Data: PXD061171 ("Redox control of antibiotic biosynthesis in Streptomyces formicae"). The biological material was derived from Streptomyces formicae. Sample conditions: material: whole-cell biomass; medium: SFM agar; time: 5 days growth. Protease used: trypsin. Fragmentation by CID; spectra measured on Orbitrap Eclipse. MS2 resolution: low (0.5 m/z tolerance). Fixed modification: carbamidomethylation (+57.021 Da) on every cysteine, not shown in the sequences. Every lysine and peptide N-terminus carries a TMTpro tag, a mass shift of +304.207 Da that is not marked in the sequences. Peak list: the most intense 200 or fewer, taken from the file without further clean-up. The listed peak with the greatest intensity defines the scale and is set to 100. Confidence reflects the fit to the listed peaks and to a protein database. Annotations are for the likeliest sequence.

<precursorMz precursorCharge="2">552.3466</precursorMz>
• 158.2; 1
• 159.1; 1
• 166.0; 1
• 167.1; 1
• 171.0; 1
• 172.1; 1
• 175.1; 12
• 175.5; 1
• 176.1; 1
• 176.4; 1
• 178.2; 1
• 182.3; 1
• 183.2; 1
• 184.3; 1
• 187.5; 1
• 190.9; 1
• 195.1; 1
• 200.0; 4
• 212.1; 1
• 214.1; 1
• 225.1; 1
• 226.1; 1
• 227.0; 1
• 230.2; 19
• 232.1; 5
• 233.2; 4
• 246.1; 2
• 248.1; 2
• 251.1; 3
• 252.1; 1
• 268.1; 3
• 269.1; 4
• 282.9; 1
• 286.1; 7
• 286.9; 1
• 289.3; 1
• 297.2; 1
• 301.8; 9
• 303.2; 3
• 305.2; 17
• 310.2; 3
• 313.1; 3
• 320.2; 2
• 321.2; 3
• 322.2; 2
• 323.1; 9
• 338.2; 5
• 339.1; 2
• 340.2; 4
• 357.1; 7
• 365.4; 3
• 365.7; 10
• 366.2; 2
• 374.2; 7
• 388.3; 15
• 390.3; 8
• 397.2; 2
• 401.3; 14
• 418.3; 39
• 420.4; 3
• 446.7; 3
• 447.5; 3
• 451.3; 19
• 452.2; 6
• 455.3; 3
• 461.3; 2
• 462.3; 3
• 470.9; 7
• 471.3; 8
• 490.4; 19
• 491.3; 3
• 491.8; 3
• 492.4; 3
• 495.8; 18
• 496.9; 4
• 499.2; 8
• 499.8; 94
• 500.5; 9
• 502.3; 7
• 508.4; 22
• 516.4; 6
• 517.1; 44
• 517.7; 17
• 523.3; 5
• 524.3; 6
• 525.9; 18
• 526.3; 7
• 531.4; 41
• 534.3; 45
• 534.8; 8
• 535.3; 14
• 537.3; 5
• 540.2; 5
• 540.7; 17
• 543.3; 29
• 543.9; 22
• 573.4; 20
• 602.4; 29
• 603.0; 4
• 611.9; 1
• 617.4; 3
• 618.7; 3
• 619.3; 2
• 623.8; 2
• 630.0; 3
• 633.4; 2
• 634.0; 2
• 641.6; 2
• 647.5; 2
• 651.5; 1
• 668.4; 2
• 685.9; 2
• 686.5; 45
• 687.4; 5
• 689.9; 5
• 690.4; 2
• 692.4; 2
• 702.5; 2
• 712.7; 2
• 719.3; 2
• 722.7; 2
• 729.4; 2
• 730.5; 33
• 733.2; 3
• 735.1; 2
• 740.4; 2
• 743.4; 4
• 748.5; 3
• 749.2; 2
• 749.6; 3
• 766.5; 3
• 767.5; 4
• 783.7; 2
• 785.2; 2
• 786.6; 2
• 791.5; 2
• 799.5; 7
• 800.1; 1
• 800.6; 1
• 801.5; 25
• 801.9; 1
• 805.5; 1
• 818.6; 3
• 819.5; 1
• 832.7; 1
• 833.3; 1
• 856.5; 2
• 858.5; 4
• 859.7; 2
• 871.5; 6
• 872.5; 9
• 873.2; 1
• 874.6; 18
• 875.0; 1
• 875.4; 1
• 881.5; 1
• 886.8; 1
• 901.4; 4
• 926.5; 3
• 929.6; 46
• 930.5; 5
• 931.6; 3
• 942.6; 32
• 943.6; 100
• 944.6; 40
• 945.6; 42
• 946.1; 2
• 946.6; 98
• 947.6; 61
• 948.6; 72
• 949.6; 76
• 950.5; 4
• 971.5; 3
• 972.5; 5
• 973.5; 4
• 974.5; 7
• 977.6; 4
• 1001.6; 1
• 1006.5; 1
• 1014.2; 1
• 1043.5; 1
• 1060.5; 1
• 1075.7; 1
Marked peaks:
| m/z | ion |
|---|---|
| 175.1 | y1 |
| 286.1 | y2-NH3 |
| 303.2 | y2 |
| 374.2 | y3 |
| 390.3 | a1 |
| 418.3 | b1 |
| 502.3 | y4 |
| 531.4 | b2 |
| 543.3 | prec-H2O^2 |
| 573.4 | y5 |
| 602.4 | b3 |
| 686.5 | y6 |
| 687.4 | y6 isotope |
| 730.5 | b4 |
| 801.5 | b5 |
| 929.6 | b6 |
| 930.5 | b6 isotope |
Matches:
  LLAQAQR | 98%
Formula: C42[13C]7H87N13[15N]2O13
Error: +0.3 ppm
Share of listed intensity explained: 21%
Bonds covered: 6 of 6
Order taken from the database: none